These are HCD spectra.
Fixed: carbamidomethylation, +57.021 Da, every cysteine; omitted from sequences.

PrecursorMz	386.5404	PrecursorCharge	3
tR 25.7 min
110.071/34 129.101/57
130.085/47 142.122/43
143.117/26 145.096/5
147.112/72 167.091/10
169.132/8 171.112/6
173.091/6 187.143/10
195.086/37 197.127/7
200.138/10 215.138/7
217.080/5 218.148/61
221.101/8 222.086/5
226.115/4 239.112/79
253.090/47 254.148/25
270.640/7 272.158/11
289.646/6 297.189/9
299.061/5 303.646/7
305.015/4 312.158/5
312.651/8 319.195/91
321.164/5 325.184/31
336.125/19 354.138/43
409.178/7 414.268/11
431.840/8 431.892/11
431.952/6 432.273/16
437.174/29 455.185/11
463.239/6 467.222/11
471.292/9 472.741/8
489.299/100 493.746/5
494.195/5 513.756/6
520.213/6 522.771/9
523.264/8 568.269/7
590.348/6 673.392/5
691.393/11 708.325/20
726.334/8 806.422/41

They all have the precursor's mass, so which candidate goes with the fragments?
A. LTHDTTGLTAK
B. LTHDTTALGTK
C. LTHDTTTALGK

Chosen: A (LTHDTTGLTAK). Matches (b and y ions) = 13 for A, 9 for B and 9 for C.

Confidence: 0.99
Ions assigned: {"110.071": "immonium H", "129.101": "y(1)-H2O", "130.085": "y(1)-NH3", "143.117": "int(GL-CO)", "145.096": "int(TA-CO)", "147.112": "y(1)", "171.112": "int(GL)", "173.091": "int(TA)", "187.143": "a(2)", "197.127": "b(2)-H2O", "200.138": "y(2)-H2O", "215.138": "b(2)", "217.080": "int(DT)", "218.148": "y(2)", "221.101": "int(TH-H2O)", "239.112": "int(TH)", "253.090": "int(HD)", "254.148": "int(TGL-H2O)", "272.158": "int(TGL)", "319.195": "y(3)", "336.125": "int(THD-H2O)", "354.138": "int(THD)", "414.268": "y(4)-H2O", "432.273": "y(4)", "455.185": "int(THDT)", "463.239": "y(9)-H2O^2", "467.222": "b(4)", "471.292": "y(5)-H2O", "489.299": "y(5)", "513.756": "y(10)-H2O^2", "522.771": "y(10)^2", "568.269": "b(5)", "590.348": "y(6)", "673.392": "y(7)-H2O", "691.393": "y(7)", "708.325": "b(7)-H2O", "726.334": "b(7)", "806.422": "y(8)"}